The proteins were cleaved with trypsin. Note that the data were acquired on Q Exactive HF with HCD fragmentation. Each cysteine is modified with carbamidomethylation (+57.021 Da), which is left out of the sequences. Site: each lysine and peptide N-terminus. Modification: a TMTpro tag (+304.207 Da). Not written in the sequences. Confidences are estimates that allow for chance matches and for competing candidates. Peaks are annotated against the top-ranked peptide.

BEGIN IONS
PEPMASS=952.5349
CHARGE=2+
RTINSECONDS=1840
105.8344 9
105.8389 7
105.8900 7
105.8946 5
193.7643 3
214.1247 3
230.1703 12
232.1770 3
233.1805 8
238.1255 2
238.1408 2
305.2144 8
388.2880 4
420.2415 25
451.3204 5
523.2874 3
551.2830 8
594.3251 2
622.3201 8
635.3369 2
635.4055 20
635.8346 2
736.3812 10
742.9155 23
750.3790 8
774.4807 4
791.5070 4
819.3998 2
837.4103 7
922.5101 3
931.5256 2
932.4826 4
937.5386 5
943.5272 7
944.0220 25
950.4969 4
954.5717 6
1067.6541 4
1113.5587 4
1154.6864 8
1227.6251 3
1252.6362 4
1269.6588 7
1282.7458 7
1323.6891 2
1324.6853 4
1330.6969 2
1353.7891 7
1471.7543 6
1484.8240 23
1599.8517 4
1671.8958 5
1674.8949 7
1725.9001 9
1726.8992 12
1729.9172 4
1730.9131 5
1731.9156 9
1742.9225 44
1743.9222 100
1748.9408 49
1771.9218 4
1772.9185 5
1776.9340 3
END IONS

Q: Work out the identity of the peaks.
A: {"420.2415": "b1", "944.0220": "prec-NH3(2+)", "742.9155": "y10(2+)", "1484.8240": "y10", "635.4055": "y3", "622.3201": "b3", "1154.6864": "y7", "551.2830": "b2", "750.3790": "b4", "305.2144": "cleaved tag", "1269.6588": "b8", "1353.7891": "y9", "837.4103": "b5", "1282.7458": "y8", "943.5272": "prec-H2O(2+)", "954.5717": "y5", "937.5386": "y5-NH3", "451.3204": "y1", "1252.6362": "b8-NH3", "950.4969": "b6", "791.5070": "y4", "1113.5587": "b7", "932.4826": "b6-H2O", "1067.6541": "y6", "774.4807": "y4-NH3", "523.2874": "a2", "635.8346": "b8(2+) M+1", "635.3369": "b8(2+)", "819.3998": "b5-H2O", "594.3251": "a3"}

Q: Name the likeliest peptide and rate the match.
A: DMAQSIYRPSK 99%

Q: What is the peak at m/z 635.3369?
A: The ion observed at m/z 635.3369 is b8(2+). It represents the first 8 residues (DMAQSIYR), charge 2+.